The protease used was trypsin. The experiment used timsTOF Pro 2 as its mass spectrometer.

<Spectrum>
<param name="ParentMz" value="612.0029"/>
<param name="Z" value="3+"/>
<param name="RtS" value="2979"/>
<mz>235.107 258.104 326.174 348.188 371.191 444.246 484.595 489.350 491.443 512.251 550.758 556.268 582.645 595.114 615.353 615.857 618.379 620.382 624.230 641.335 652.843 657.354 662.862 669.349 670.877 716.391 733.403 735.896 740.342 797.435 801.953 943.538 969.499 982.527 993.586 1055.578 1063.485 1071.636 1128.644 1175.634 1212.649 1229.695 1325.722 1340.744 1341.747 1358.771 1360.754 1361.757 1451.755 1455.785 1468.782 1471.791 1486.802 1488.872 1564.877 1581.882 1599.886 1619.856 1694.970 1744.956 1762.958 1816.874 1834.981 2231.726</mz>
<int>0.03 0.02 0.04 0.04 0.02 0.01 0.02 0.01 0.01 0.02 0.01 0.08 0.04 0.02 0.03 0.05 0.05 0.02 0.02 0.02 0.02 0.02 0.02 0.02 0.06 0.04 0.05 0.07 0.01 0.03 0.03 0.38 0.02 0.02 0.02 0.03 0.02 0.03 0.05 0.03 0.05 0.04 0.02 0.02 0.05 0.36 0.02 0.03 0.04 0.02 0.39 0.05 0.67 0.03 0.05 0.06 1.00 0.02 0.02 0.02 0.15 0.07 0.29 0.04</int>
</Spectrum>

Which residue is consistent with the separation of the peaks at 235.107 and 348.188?
The residue mass of leucine or isoleucine (L/I) is 113.084, which matches the gap of 113.081.

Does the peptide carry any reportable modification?
No, there is none to report.

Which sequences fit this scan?
AYLQETGKPLDETLKK
Estimated probability: 99%
Other possibilities: n/a

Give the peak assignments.
m/z 235.107: b2
m/z 348.188: b3
m/z 371.191: int. LQE
m/z 615.353: y11++
m/z 618.379: y5
m/z 670.877: y12-H2O++
m/z 716.391: y6-NH3
m/z 733.403: y6
m/z 943.538: y8
m/z 1071.636: y9
m/z 1128.644: y10
m/z 1229.695: y11
m/z 1340.744: y12-H2O
m/z 1468.782: y13-H2O
m/z 1486.802: y13
m/z 1581.882: y14-H2O
m/z 1599.886: y14
m/z 1744.956: y15-H2O
m/z 1762.958: y15

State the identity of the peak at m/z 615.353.
The signal at m/z 615.353 corresponds to y11++, namely the last 11 residues (TGKPLDETLKK), charge 2+.

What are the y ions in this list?
y5, y6, y8, y9, y10, y11, y13, y14 and y15.

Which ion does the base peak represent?
At m/z 1599.886: y14, corresponding to the last 14 residues (LQETGKPLDETLKK), charge 1+.

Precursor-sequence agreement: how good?
The m/z should be 612.0034 in theory, so the error is -0.8 ppm.